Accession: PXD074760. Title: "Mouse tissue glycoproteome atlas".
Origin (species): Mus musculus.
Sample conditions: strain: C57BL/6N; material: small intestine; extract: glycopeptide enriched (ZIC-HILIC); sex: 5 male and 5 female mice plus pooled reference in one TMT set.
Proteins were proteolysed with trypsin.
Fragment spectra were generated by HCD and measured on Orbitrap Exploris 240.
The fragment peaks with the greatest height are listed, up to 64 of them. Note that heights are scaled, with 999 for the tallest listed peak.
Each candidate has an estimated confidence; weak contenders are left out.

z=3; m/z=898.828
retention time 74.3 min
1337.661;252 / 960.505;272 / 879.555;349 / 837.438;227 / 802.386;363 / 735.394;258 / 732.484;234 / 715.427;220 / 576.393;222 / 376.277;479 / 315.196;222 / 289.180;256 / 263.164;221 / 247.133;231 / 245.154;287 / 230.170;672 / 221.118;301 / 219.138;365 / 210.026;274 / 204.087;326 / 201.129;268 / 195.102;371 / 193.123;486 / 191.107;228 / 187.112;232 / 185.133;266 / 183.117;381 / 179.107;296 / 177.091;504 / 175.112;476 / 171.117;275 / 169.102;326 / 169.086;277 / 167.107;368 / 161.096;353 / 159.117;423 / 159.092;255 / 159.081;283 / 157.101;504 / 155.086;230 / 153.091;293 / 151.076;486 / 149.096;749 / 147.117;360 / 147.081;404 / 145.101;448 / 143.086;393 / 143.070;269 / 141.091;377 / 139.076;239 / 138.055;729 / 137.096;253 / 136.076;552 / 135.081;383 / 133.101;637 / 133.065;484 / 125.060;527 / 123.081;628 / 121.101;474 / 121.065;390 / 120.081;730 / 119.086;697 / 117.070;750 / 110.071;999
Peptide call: [TMT6plex]-LGLSDMNVYDHELVFGVSLK[TMT6plex] (0.90)
Mods: a TMT 6/10/11-plex tag on the N-terminus and a TMT 6/10/11-plex tag on K20
Molecular formula: C117[13C]8H198N26[15N]2O35S
Intensity explained: 21%
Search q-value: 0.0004
From protein: Bleomycin hydrolase (Blmh, Q8R016)
Position in protein: 336-355
Interpreted peaks: 110.07 immonium H, 120.08 immonium F, 136.08 immonium Y, 230.17 tag ion, 376.28 y(1), 576.39 y(3), 715.43 b(5), 732.48 y(5), 802.39 b(12)²⁺, 879.56 y(6), 960.51 b(7), 1337.66 b(10)